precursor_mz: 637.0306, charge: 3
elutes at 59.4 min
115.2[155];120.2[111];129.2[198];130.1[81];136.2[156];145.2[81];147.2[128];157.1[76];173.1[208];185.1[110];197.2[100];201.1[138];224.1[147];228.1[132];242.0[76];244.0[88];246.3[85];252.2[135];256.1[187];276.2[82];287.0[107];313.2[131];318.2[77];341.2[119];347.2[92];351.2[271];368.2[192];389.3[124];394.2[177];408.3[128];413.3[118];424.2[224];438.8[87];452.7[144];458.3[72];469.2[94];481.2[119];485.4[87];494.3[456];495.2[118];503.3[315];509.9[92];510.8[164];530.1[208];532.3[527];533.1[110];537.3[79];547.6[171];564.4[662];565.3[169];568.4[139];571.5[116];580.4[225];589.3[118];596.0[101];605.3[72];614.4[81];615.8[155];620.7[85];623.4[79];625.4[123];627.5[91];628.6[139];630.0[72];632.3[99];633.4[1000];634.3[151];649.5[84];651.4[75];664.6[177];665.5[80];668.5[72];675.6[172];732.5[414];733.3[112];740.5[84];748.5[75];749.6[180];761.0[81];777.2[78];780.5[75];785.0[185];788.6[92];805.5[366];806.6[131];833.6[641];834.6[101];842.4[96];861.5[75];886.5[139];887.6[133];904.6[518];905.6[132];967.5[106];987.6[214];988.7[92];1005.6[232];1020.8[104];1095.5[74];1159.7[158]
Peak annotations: 147.2 [y1], 246.3 [y2], 347.2 [y3], 532.3 [y5], 633.4 [y6], 732.5 [y7], 833.6 [y8], 368.2 [b3], 564.4 [b5], 748.5 [b7], 805.5 [b8], 589.3 [b12(2+)], 228.1 [y2-H2O], 458.3 [y4-NH3], 252.2 [b2-NH3], 1159.7 [b12-H2O], 630.0 [b13-H2O(2+)], 452.7 [y9(2+) or b9(2+)], 494.3 [b10-H2O(2+) or y10-H2O(2+)], 503.3 [y10(2+) or b10(2+)], 886.5 [b9-H2O or y9-H2O], 904.6 [b9 or y9], 987.6 [b10-H2O or y10-H2O], 1005.6 [y10 or b10], 533.1 [y5 iso1], 565.3 [b5 iso1], 634.3 [y6 iso1], 733.3 [y7 iso1], 806.6 [b8 iso1], 834.6 [y8 iso1]
Candidates:
1) K[Carbamyl]PVPVPSGVTATVTGQTVK [50%]
2) [Carbamyl]-KPVPVPSGVTATVTGQTVK [35%]
Localization is not certain.
From protein: Large ribosomal subunit protein uL6 (rplF, A9W4S5); Position in protein: 7-25; Measured neutral mass: 1908.070 Da

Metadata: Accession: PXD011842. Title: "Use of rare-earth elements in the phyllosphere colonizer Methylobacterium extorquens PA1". Species sampled: Methylorubrum extorquens PA1. Digestion enzyme: trypsin. MS/MS on Orbitrap Fusion, fragmentation by HCD. Low-resolution MS/MS; allow 0.5 m/z on fragment masses.